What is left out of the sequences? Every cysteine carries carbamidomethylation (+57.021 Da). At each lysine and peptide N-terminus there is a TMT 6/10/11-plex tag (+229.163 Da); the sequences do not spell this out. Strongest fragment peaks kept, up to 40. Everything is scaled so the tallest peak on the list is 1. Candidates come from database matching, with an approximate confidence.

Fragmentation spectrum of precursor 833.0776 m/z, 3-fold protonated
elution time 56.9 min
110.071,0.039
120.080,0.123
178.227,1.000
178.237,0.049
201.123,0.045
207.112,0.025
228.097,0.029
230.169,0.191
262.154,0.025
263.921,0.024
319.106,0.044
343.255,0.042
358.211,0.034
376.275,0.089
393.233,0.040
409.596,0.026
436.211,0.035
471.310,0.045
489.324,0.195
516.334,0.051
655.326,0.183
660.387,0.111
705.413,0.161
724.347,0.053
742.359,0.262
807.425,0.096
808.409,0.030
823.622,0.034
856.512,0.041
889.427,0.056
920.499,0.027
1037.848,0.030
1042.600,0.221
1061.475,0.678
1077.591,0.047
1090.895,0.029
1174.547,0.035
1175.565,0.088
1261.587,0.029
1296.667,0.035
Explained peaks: 376.275 [y1 +K], 489.324 [y2 +P[+15.9949]], 660.387 [y4 +GN], 807.425 [y5 +M[+15.9949]], 920.499 [y6 +I], 393.233 [b1 +Y], 655.326 [b3 +FD], 742.359 [b4 +S], 889.427 [b5 +F], 1061.475 [b7 +GD], 1261.587 [b9 +LS], 471.310 [y2-H2O], 856.512 [y6-CH4SO], 724.347 [b4-H2O], 201.123 [internal-LS], 228.097 [internal-NP[+15.9949]], 319.106 [internal-M[+15.9949]GN], 120.080 [immonium F], 230.169 [intact tag]
Top candidate: YFDSFGDLSSASAIM[+15.9949]GNP[+15.9949]K [fairly confident, 90%]
Formula: C105[13C]8H171N23[15N]2O36S | Monoisotopic mass: 2496.2248 Da | Intensity explained: 53% | Cleavages seen: 11 of 18 | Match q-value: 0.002 | Observed mass: 2496.211 Da

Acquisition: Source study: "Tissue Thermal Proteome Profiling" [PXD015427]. Taxonomy: Rattus norvegicus. Heated tissue or blood lysates processed with modified SP3, trypsin digestion, TMT10 labelling; shotgun LC-MS/MS on Q Exactive and Orbitrap Fusion Lumos. Cleavage enzyme: trypsin. Ion dissociation was performed by HCD.